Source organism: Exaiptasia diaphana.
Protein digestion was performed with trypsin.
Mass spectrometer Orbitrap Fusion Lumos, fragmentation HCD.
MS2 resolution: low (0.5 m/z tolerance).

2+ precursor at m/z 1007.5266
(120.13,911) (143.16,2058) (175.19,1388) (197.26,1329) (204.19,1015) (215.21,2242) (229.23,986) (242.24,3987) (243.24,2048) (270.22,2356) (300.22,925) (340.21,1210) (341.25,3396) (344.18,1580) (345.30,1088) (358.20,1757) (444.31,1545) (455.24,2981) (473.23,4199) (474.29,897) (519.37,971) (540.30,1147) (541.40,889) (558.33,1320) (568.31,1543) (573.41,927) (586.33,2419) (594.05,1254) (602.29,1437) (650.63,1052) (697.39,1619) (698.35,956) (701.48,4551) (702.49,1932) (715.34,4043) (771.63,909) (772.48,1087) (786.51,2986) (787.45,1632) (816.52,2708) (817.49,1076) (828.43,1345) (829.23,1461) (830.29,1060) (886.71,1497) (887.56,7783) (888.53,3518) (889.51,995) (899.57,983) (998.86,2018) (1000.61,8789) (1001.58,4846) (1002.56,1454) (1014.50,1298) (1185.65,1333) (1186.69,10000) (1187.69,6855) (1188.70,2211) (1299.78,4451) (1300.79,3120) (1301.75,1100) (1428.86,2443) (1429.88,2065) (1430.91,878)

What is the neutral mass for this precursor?
Neutral mass: 2013.039 Da; formula: (m/z − 1.00728) × 2.

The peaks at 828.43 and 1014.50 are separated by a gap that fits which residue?
gap=186.07; residue=tryptophan (W); residue mass=186.08

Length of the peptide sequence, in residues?
17 residues.

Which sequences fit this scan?
EIDDLELWIADKEVVAR, confident

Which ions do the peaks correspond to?
175.19 (y1); 345.30 (y3); 444.31 (y4); 573.41 (y5); 701.48 (y6); 816.52 (y7); 887.56 (y8); 1000.61 (y9); 1186.69 (y10); 594.05 (y10^2); 1299.78 (y11); 650.63 (y11^2); 1428.86 (y12); 771.63 (y13^2); 829.23 (y14^2); 886.71 (y15^2); 358.20 (b3); 473.23 (b4); 586.33 (b5); 715.34 (b6); 828.43 (b7); 1014.50 (b8); 229.23 (y2-NH3); 340.21 (b3-H2O); 455.24 (b4-H2O); 568.31 (b5-H2O); 697.39 (b6-H2O); 215.21 (a2); 558.33 (a5); 998.86 (precursor-H2O^2); 474.29 (b4+i); 698.35 (b6-H2O+i); 702.49 (y6+i); 817.49 (y7+i); 888.53 (y8+i); 1001.58 (y9+i); 1187.69 (y10+i); 1300.79 (y11+i); 1429.88 (y12+i)

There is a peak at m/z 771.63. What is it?
m/z 771.63 corresponds to y13^2, i.e. the last 13 residues (LELWIADKEVVAR), charge 2+.